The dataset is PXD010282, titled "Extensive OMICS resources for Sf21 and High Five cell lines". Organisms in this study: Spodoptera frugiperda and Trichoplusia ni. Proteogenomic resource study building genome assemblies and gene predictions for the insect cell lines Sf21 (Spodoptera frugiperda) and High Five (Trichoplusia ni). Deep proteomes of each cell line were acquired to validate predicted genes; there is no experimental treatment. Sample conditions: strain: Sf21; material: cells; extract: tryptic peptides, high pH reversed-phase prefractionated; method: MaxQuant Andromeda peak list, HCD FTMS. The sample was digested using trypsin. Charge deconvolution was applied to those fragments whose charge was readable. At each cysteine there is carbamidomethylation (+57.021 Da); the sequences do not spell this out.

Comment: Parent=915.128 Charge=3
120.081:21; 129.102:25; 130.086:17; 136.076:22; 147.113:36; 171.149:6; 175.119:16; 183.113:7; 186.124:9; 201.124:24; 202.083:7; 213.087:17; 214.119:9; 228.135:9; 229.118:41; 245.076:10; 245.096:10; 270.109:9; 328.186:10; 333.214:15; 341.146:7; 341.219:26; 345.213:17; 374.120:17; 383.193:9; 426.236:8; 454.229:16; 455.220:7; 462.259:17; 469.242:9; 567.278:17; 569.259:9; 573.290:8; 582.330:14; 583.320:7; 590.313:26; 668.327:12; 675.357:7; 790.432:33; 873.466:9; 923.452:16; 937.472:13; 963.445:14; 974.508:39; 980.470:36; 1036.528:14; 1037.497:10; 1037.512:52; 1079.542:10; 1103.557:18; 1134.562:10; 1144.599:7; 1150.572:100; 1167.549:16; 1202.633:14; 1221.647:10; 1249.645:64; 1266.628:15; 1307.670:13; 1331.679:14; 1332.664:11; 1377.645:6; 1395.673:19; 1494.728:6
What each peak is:
  129.102 y1-18
  130.086 y1-17
  147.113 y1
  183.113 SL-18 internal
  186.124 NV-28 internal
  201.124 SL internal
  213.087 PD internal
  214.119 NV internal
  228.135 LN internal
  229.118 VE internal
  245.076 DE internal
  270.109 GPD internal
  328.186 VVE internal
  333.214 y3
  341.146 GPDA internal
  383.193 b4
  426.236 a5
  454.229 b5
  462.259 y4
  469.242 y8(2+)
  567.278 b11-17(2+)
  569.259 PDELN internal
  573.290 y5-17
  582.330 b6
  590.313 y5
  668.327 PDELNV internal
  790.432 y7
  873.466 y8-64
  923.452 b9
  937.472 y8
  1036.528 b10
  1103.557 y10-64
  1150.572 b11
  1167.549 y10
  1202.633 y11-64
  1221.647 a12
  1249.645 b12
  1266.628 y11
  1331.679 b13-17
  1377.645 y12-18
  1395.673 y12
  1494.728 y13
Proposed peptide: LGPDAKPDELNVVEVETM(ox)SLQESVK
Reliability: 0.99
PTMs: oxidation on M18
Calculated monoisotopic mass: 2742.3633 Da
Cleavages seen: 16 of 24
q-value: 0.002
Taxon: Spodoptera frugiperda
Residues whose order the peaks leave open: L1-D4, P7-E9, E16-T17, S19-L20, S23-V24